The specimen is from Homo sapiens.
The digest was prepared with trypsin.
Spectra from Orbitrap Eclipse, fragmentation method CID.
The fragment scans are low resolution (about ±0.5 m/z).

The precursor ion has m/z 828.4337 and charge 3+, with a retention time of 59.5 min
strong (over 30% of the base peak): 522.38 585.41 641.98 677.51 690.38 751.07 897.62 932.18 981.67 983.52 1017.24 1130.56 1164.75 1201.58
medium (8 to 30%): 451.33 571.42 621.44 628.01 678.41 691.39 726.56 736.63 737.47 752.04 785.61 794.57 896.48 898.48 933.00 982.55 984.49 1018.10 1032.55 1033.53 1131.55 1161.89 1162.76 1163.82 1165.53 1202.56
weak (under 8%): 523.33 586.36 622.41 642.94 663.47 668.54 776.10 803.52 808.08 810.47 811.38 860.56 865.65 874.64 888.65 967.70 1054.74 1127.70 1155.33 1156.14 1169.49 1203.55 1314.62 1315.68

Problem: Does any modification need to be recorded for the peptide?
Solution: Yes, it has a TMTpro tag on the N-terminus, carbamidomethylation on C15 and a TMTpro tag on K19.

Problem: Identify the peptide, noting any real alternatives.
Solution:
1) [+304.2071]-AAAGDLGGDHLAFSC[+57.0215]DVAK[+304.2071]: 99%

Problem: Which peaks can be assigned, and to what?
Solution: 451.33 y1, 522.38 y2, 621.44 y3, 896.48 y5, 983.52 y6, 1130.56 y7, 1201.58 y8, 1314.62 y9, 726.56 y10^2, 897.62 y14^2, 1054.74 y18^2, 690.38 b5, 803.52 b6, 860.56 b7, 1032.55 b9, 1169.49 b10, 585.41 b10^2, 641.98 b11^2, 677.51 b12^2, 751.07 b13^2, 794.57 b14^2, 874.64 b15^2, 932.18 b16^2, 981.67 b17^2, 1017.24 b18^2, 888.65 y14-18^2, 668.54 b12-18^2, 785.61 b14-18^2, 523.33 y2 13C, 622.41 y3 13C, 691.39 b5 13C, 984.49 y6 13C, 1033.53 b9 13C, 1131.55 y7 13C, 1202.56 y8 13C, 1315.68 y9 13C

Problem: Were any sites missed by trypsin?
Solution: None.

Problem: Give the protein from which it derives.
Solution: 3-oxoacyl-[acyl-carrier-protein] reductase (CBR4, Q8N4T8), residues 41 to 59.